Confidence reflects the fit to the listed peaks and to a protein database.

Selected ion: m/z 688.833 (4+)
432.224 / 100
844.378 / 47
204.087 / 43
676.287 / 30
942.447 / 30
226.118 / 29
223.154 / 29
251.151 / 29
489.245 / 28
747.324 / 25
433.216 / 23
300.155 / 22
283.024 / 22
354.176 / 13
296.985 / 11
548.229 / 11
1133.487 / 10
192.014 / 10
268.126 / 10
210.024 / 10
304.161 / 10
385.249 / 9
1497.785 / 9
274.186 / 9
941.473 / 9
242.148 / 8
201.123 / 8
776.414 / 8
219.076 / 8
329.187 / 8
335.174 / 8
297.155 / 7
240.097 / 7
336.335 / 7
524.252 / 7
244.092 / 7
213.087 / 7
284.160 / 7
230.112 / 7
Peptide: IGEIKEETTVSPPHTSMAPAQDEER
Assignment confidence: fairly confident, 90%
Chemical formula: C115H186N32O44S; Theoretical neutral mass: 2751.3021 Da; Cleavages seen: 7 of 24; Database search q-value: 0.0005; Source protein: Kininogen-1 (KNG1, P01042); Stretches of unproven order: I1-E3, I4-T15, S16-A18, D22-E23, E24-R25
Assignments: 284.160 int VSP, 297.155 int PAQ, 300.155 b3, 304.161 y2, 433.216 int PPHT, 548.229 y4, 676.287 y5, 747.324 y6, 844.378 y7, 1133.487 y10

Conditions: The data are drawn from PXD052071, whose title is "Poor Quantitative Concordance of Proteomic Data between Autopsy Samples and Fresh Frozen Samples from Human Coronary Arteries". Origin (species): Homo sapiens. Sample conditions: material: left anterior descending coronary artery, distal segment. Digestion enzyme: trypsin. Tandem mass spectra were obtained on Q Exactive HF by means of HCD fragmentation.